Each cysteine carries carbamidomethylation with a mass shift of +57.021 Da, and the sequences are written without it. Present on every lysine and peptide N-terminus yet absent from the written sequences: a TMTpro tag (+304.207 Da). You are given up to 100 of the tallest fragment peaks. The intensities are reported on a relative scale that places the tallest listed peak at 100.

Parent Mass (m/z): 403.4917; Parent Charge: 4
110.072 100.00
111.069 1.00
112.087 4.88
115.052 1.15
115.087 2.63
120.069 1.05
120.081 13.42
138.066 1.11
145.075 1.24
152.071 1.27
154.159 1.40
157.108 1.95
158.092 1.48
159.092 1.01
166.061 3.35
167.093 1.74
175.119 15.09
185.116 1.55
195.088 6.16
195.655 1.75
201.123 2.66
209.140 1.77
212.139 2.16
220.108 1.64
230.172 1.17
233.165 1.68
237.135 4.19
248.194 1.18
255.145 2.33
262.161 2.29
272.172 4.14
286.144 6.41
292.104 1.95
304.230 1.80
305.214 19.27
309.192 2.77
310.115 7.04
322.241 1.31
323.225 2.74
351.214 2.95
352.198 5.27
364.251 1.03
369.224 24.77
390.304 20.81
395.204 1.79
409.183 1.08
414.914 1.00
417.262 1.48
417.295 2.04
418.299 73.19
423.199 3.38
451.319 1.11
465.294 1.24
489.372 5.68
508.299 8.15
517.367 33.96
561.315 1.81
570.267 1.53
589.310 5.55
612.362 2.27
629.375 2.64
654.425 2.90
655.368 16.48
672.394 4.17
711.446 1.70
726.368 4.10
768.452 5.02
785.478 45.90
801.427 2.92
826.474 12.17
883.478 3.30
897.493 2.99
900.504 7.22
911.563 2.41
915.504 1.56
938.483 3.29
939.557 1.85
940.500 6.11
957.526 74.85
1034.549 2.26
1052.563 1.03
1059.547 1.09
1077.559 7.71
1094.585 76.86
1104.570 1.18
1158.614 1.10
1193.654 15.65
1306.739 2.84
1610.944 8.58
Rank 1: LVHGDIFRPPR
Conf.: confident
Molecular formula: C68[13C]7H120N20[15N]2O17
Monoisotopic mass: 1609.9377 Da
Protein: Transmembrane 9 superfamily member (LOC103066213, A0A9F2QYZ0)
Residues: 338-348
Order not shown by the fragments: F7-R8
What each peak is: immonium H = 110.072; immonium R-NH3 = 112.087; immonium F = 120.081; y(1)-H2O = 157.108; y(1)-NH3 = 158.092; int HG-CO = 167.093; y(1) = 175.119; y(3)^2+ = 185.116; int HG = 195.088; int VH-CO = 209.140; int VH = 237.135; y(2)-NH3 = 255.145; y(2) = 272.172; tag ion = 305.214; int HGD = 310.115; y(3)-H2O = 351.214; y(3)-NH3 = 352.198; y(3) = 369.224; a(1) = 390.304; int VHGD = 409.183; b(8)^3+ = 414.914; int IFR = 417.262; b(1) = 418.299; int HGDI = 423.199; a(2) = 489.372; y(4)-NH3 = 508.299; b(2) = 517.367; b(3) = 654.425; y(5)-NH3 = 655.368; y(5) = 672.394; b(4) = 711.446; y(6)-NH3 = 768.452; y(6) = 785.478; b(5) = 826.474; y(7)-NH3 = 883.478; y(7) = 900.504; a(6) = 911.563; b(6) = 939.557; y(8)-NH3 = 940.500; y(8) = 957.526; y(9)-NH3 = 1077.559; y(9) = 1094.585; y(10) = 1193.654; precursor = 1610.944

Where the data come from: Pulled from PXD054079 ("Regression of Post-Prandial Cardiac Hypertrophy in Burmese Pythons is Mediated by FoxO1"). Material from Python bivittatus was analysed. Experimental condition: material: heart ventricle tissue; mixed: pooled feeding timepoints (TMT multiplex). Proteins were subjected to digestion with trypsin. Analysis was carried out on Q Exactive HF-X. Multiply charged fragments may be listed at their singly charged m/z, since the data were charge-deconvoluted.